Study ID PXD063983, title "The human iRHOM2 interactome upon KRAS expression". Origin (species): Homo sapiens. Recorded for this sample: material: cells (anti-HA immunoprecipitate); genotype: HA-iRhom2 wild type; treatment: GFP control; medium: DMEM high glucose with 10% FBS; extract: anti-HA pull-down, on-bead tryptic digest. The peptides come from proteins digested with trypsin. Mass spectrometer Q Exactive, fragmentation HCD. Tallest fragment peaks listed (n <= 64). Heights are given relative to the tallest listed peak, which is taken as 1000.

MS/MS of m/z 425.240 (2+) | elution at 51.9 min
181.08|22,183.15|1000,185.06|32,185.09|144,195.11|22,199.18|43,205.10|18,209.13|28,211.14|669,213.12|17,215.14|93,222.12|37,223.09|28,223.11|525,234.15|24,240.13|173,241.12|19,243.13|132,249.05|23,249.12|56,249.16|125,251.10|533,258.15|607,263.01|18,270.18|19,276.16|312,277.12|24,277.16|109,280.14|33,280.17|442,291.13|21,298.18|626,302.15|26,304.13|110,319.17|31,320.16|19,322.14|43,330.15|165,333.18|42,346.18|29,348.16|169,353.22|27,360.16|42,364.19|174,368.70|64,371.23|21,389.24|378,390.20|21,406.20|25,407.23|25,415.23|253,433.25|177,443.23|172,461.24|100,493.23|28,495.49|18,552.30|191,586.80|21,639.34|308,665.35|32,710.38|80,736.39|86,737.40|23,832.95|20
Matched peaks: y2 at 276.16; y3 at 389.24; y4 at 552.30; y5 at 639.34; y6 at 710.38; b2 at 211.14; b3 at 298.18; b4 at 461.24; y2-H2O at 258.15; y3-H2O at 371.23; b3-H2O at 280.17; b4-H2O at 443.23; a2 at 183.15; a3 at 270.18; a4 at 433.25; int LE-CO at 215.14; int SY-CO at 223.11; int LE at 243.13; int YL-CO at 249.16; int SY at 251.10; int YL at 277.16; int ASY-H2O at 304.13; int ASY at 322.14; int SYL-H2O at 346.18; int SYL at 364.19; int YLE at 406.20; int SYLE at 493.23
Top candidate: [Delta:H(2)C(2)]-LASYLEK (90%)
PTMs: an acetaldehyde adduct on the N-terminus
Calculated mass: 848.4644 Da
Matched intensity: 79%
Bonds covered: 5 of 6
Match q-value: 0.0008
Residues whose order the peaks leave open: E6-K7